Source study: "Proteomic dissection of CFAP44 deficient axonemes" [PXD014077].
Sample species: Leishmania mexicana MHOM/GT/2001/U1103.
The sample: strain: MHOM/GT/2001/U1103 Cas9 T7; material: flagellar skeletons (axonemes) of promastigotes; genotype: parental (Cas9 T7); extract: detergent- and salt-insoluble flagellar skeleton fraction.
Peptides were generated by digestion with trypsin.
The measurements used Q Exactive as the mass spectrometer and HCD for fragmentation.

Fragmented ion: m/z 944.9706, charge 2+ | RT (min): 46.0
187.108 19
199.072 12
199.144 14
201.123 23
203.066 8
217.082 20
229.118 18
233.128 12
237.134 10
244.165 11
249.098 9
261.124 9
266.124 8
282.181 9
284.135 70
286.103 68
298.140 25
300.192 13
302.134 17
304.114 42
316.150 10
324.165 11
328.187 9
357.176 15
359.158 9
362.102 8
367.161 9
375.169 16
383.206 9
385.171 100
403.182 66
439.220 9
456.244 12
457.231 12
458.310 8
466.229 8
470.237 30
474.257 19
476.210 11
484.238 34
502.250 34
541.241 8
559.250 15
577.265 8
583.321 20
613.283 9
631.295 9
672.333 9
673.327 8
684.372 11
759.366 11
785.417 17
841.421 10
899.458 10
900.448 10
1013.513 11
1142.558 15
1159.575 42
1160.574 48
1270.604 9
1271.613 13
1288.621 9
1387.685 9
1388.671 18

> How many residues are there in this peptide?
17 amino acid residues.

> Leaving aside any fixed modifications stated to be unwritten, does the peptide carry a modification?
No, there is none to report.

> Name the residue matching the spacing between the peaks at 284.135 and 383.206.
The peaks are 99.071 apart, matching valine (V) with residue mass 99.068.

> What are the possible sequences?
VSDTVVEPYNTTLSVHQ
Estimated probability: 0.99

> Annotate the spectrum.
y(2)+ (284.135) | y(3)+ (383.206) | y(4)+ (470.237) | y(5)+ (583.321) | y(6)+ (684.372) | y(7)+ (785.417) | y(8)+ (899.458) | y(10)+ (1159.575) | y(11)+ (1288.621) | y(12)+ (1387.685) | b(2)+ (187.108) | b(3)+ (302.134) | b(4)+ (403.182) | b(5)+ (502.250) | y(2)-H2O+ (266.124) | y(10)-NH3+ (1142.558) | y(11)-H2O+ (1270.604) | b(4)-H2O+ (385.171) | b(5)-H2O+ (484.238) | a(5)+ (474.257) | DT-H2O internal (199.072) | VV internal (199.144) | TV internal (201.123) | SD internal (203.066) | DT internal (217.082) | VE internal (229.118) | PY-CO internal (233.128) | VH internal (237.134) | PY internal (261.124) | TVV-H2O internal (282.181) | SDT-H2O internal (286.103) | DTV-H2O internal (298.140) | TVV internal (300.192) | SDT internal (304.114) | DTV internal (316.150) | SVH internal (324.165) | VVE internal (328.187) | PYN internal (375.169) | PYNTT internal (577.265) | y(10)+ isotope (1160.574) | y(11)-H2O+ isotope (1271.613)

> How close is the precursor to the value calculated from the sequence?
Using the theoretical m/z of 944.9680, one obtains an error of +2.8 ppm.

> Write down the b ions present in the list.
b2, b3, b4 and b5.

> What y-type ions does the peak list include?
y2, y3, y4, y5, y6, y7, y8, y10, y11 and y12.

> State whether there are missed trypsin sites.
Missed cleavages: none.